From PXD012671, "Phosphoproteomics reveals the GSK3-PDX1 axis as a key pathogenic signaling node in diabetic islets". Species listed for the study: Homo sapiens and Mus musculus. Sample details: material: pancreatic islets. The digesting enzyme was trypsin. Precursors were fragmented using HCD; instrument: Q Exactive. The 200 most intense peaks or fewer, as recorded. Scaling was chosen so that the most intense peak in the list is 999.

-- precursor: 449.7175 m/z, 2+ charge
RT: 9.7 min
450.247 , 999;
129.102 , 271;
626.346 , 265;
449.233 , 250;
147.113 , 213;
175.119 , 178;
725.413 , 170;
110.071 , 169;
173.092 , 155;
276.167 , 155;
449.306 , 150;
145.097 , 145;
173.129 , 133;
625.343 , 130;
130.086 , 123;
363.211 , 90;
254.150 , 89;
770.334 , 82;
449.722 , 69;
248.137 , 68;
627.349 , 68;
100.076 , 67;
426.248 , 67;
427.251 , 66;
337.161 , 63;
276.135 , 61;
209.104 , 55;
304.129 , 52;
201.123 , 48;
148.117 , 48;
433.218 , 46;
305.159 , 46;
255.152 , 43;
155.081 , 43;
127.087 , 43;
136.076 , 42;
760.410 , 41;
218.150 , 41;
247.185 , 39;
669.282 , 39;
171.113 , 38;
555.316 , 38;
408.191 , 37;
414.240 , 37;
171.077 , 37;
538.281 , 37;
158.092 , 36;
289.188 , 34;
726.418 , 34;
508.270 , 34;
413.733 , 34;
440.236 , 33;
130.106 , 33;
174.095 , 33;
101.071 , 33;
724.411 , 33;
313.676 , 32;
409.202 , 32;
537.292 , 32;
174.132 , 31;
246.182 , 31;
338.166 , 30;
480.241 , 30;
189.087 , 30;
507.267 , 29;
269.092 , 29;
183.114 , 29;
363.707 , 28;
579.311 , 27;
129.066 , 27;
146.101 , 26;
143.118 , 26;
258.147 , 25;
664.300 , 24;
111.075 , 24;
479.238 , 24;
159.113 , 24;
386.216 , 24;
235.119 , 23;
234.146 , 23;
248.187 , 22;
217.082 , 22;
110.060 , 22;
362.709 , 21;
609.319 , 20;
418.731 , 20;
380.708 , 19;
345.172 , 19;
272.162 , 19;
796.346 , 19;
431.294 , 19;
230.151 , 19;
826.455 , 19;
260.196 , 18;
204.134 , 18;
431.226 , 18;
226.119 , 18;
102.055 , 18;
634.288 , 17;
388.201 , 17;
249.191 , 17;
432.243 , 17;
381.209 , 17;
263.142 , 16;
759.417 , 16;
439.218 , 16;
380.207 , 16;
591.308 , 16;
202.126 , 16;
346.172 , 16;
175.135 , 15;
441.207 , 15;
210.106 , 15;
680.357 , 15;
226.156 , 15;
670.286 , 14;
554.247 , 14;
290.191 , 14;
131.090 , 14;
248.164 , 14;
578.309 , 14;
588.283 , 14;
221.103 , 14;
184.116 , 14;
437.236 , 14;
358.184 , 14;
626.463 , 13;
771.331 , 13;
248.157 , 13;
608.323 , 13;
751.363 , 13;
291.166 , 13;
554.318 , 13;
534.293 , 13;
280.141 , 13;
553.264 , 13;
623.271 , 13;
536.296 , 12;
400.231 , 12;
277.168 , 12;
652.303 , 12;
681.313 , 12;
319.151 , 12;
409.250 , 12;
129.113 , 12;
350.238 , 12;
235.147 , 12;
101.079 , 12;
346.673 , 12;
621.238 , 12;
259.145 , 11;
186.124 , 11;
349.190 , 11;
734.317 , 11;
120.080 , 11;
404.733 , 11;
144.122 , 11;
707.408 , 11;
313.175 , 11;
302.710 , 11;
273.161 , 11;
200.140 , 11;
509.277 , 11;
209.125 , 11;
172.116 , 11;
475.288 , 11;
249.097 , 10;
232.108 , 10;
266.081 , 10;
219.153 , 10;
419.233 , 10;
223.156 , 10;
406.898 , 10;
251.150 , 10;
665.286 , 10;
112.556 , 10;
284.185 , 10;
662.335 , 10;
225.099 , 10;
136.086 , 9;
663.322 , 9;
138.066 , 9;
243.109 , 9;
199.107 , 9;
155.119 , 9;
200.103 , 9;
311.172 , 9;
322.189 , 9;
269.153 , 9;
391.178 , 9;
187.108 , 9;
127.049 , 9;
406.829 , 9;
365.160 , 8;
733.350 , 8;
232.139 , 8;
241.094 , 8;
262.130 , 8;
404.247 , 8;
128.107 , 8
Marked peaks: 175.119 [y1], 276.167 [y2], 554.247 [y4], 669.282 [y5], 770.334 [y6], 230.151 [b2], 345.172 [b3], 623.271 [b5], 158.092 [y1-NH3], 259.145 [y2-NH3], 441.207 [precursor-NH3++], 129.113 [immonium R], 136.076 [immonium Y], 277.168 [y2 13C], 670.286 [y5 13C], 771.331 [y6 13C]
Top candidate: KTDYDTR
Reliability: 0.90
Modifications: none
Bond coverage: 5 of 6
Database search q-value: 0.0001
Taxon: Homo sapiens
Order not shown by the fragments: Y4-D5